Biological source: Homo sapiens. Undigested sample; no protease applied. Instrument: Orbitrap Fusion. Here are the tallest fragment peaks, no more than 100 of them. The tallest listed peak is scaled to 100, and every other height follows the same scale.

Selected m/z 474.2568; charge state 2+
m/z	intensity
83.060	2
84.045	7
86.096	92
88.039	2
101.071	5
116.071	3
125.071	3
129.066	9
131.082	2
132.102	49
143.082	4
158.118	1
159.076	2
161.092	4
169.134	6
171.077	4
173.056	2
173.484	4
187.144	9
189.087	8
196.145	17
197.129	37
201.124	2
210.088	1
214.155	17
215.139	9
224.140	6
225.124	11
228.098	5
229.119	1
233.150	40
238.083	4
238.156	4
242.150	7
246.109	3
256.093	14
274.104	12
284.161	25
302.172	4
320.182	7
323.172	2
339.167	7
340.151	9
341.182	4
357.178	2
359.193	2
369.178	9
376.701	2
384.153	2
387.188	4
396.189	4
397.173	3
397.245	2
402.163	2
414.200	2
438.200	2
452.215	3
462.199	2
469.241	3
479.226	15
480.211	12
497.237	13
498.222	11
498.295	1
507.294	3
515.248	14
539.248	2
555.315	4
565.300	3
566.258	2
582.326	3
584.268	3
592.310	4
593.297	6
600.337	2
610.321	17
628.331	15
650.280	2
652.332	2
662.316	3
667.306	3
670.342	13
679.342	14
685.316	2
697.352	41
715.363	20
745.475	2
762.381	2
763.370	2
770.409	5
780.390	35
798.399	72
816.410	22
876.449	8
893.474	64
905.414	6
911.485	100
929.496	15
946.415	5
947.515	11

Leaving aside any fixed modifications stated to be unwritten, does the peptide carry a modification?
No reportable modification.

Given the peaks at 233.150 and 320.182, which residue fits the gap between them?
The interval measures 87.032 and matches serine (S), residue mass 87.032.

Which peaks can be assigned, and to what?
[(86.096, "L/I immonium"), (798.399, "b8-H2O"), (132.102, "y1"), (697.352, "b7-H2O"), (233.150, "y2"), (816.410, "b8"), (715.363, "b7"), (610.321, "b6-H2O"), (214.155, "a2"), (628.331, "b6"), (256.093, "int(DGT-H2O)"), (515.248, "b5"), (497.237, "b5-H2O"), (274.104, "int(DGT)"), (225.124, "b2-NH3"), (498.222, "b5-NH3"), (340.151, "b3-NH3"), (215.139, "y2-H2O"), (189.087, "int(ST)"), (320.182, "y3"), (242.150, "b2"), (84.045, "Q-NH3 immonium"), (339.167, "b3-H2O"), (224.140, "b2-H2O"), (101.071, "a1"), (302.172, "y3-H2O"), (387.188, "int(IDGT)"), (396.189, "b4-H2O"), (161.092, "int(ST-CO)"), (171.077, "int(ST-H2O)"), (397.173, "b4-NH3"), (88.039, "D immonium"), (357.178, "b3"), (173.056, "int(DG)"), (600.337, "a6"), (131.082, "int(GT-CO)"), (159.076, "int(GT)"), (359.193, "int(GTLS)"), (201.124, "int(LS)"), (414.200, "b4"), (229.119, "int(ID)")]

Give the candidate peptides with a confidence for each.
QIDGTLSTI - 99%

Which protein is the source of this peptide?
Charged multivesicular body protein 4b (CHMP4B, Q9H444), residues 81 to 89 (other genes whose proteins hold it: 2).

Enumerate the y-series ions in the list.
y1, y2 and y3.

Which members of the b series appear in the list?
b2, b3, b4, b5, b6, b7 and b8.

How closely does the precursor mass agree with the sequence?
The calculated value is m/z 474.2558, and the resulting error is +2.0 ppm.